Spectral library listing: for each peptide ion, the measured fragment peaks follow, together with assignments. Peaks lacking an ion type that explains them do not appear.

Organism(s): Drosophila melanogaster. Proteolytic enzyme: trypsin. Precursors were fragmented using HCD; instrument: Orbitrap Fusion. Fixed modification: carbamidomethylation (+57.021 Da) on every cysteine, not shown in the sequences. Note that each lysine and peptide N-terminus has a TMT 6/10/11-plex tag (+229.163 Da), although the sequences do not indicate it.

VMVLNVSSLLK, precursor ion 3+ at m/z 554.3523
786.474 [1.00] = b5
689.478 [0.37] = y4
672.432 [0.64] = b4
602.441 [0.23] = y3
559.348 [0.78] = b3
489.360 [0.92] = y2
460.280 [0.49] = b2
376.275 [0.80] = y1
230.170 [0.20] = intact tag
Confidence: very high

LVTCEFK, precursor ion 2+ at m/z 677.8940
1012.532 [0.24] = y6
994.520 [0.02] = y6-H2O
979.513 [0.07] = b6
951.513 [0.04] = a6
913.464 [0.30] = y5
832.444 [0.18] = b5
812.417 [0.16] = y4
804.448 [0.08] = a5
703.400 [0.08] = b4
675.405 [0.07] = a4
668.887 [0.03] = p-H2O++
652.386 [0.11] = y3
543.370 [0.12] = b3
523.344 [0.22] = y2
515.375 [0.02] = a3
442.322 [0.24] = b2
414.327 [0.08] = a2
391.128 [0.03] = int TCE
376.275 [0.23] = y1
343.254 [0.46] = b1
315.259 [0.26] = a1
290.080 [0.02] = int CE
262.085 [0.03] = int TC
230.170 [1.00] = intact tag
120.081 [0.02] = imm F
Confidence: very high

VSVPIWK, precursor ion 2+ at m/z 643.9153
958.592 [0.14] = y6
871.560 [0.04] = y5
772.491 [1.00] = y4
725.475 [0.10] = b5
697.479 [0.05] = a5
675.438 [0.11] = y3
612.392 [0.04] = b4
562.354 [0.44] = y2
515.340 [0.38] = b3
497.328 [0.09] = b3-H2O
487.344 [0.30] = a3
416.270 [0.84] = b2
398.260 [0.09] = b2-H2O
397.223 [0.04] = int PIW
388.275 [0.07] = a2
376.276 [0.42] = y1
329.239 [0.37] = b1
301.243 [0.28] = a1
230.170 [1.00] = intact tag
211.144 [0.08] = int PI
183.149 [0.07] = int PI-CO
159.092 [0.07] = imm W
Confidence: very high